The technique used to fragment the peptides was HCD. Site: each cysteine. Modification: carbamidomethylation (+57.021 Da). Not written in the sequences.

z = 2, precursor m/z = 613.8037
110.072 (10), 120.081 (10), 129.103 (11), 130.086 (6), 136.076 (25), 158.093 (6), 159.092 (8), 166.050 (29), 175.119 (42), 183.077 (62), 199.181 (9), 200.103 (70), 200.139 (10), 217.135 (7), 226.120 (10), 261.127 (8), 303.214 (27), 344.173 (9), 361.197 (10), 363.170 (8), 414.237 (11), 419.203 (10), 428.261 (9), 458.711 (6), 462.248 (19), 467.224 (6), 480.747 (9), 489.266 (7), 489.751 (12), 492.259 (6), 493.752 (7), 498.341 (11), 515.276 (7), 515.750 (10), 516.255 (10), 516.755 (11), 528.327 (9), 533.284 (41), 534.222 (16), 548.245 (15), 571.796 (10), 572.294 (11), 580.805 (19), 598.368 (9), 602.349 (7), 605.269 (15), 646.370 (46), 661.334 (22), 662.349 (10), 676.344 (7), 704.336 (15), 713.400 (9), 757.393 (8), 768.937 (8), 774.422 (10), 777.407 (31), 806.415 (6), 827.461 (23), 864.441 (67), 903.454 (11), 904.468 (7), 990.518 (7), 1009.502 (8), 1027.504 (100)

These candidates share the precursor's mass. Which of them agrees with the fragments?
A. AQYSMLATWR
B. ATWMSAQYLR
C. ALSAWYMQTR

The answer is A.

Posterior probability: 99%
Peak identities:
136.08	imm(Y)
158.09	y1-NH3
159.09	imm(W)
175.12	y1
183.08	b2-NH3
200.10	b2
344.17	y2-NH3
361.20	y2
363.17	b3
462.25	y3
515.28	y4-H2O
516.26	y4-NH3
533.28	y4
646.37	y5
777.41	y6
864.44	y7
1009.50	y8-H2O
1027.50	y8